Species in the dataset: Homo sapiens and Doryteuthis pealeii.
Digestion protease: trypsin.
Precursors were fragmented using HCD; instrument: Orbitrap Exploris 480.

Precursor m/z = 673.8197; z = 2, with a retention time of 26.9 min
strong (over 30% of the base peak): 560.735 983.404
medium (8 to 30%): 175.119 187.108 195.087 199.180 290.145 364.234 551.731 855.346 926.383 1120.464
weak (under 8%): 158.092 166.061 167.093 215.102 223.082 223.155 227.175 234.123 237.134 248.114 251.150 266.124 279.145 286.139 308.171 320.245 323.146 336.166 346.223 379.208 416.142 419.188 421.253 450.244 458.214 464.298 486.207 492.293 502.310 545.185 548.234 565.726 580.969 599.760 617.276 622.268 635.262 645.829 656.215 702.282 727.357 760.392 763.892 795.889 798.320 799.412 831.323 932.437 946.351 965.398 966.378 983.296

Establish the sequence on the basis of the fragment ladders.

Precursor neutral mass is 1345.625 Da (m/z 673.8197, charge state 2+).

We read the y series from the C-terminus, starting from water plus a proton (19.018):
y1 175.119: +156.101 = R
y2 290.145: +115.026 = D
y3 419.188: +129.043 = E
y4 548.234: +129.046 = E
y5 635.262: +87.028 = S
y6 798.320: +163.058 = Y
y7 855.346: +57.026 = G
y8 926.383: +71.037 = A
y9 983.404: +57.021 = G
y10 1120.464: +137.060 = H
Beyond the last y ion, up to the whole peptide (MH+): 226.17 = perhaps L/I + L/I

We read the b series from the N-terminus, starting from a proton (1.007):
b2 227.175: +226.168 = perhaps L/I + L/I
b3 364.234: +137.059 = H
b4 421.253: +57.019 = G
b5 492.293: +71.040 = A
b? 799.412: +307.119 = a gap, perhaps C(+57.02) + F

Putting the steps together: [226.168]HGAGYSEEDR. This is not a full sequence.

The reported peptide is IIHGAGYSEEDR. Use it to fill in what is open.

226.168: II, 226.168 by calculation
Peptide mass: 1345.626 Da (calculated).

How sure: near certain
Ions assigned: 175.119: y1+, 290.145: y2+, 419.188: y3+, 548.234: y4+, 635.262: y5+, 798.320: y6+, 855.346: y7+, 926.383: y8+, 983.404: y9+, 1120.464: y10+, 560.735: y10++, 617.276: y11++, 227.175: b2+, 364.234: b3+, 421.253: b4+, 492.293: b5+, 799.412: b8+, 158.092: y1-NH3+, 965.398: y9-H2O+, 966.378: y9-NH3+, 551.731: y10-H2O++, 346.223: b3-H2O+, 199.180: a2+, 464.298: a5+, 167.093: internal-HG-CO, 195.087: internal-HG, 223.155: internal-IH-CO, 251.150: internal-IH, 266.124: internal-HGA, 308.171: internal-IHG, 323.146: internal-HGAG, 379.208: internal-IHGA